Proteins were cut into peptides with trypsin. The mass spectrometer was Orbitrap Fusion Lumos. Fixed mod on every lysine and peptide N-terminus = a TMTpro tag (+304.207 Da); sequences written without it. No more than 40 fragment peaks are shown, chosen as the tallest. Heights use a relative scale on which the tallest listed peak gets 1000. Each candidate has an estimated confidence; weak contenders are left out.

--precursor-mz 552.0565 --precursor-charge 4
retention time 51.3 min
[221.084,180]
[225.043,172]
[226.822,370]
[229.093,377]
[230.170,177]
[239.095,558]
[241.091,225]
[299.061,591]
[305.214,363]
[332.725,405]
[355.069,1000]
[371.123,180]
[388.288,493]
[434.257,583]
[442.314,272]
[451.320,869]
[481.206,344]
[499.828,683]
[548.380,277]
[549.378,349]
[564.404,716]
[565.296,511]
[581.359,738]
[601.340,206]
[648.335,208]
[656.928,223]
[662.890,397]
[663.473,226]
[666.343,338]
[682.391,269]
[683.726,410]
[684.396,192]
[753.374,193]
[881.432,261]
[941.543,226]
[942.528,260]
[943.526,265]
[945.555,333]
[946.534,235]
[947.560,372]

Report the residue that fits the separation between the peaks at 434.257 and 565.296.
The observed gap, 131.039, agrees with the residue mass of methionine (M), 131.040.

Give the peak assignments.
451.32 = y1+; 442.31 = y2++; 499.83 = y3++; 581.36 = y4++; 662.89 = y5++; 434.26 = b1+; 565.30 = b2+; 666.34 = b3+; 753.37 = b4+; 881.43 = b5+; 648.34 = b3-H2O+; 305.21 = intact tag

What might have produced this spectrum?
1) EMTSQYYDKK, firm

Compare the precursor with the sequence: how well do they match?
The mass error is 0.0 ppm, as the calculated m/z is 552.0565.

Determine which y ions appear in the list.
y1, y2, y3, y4 and y5.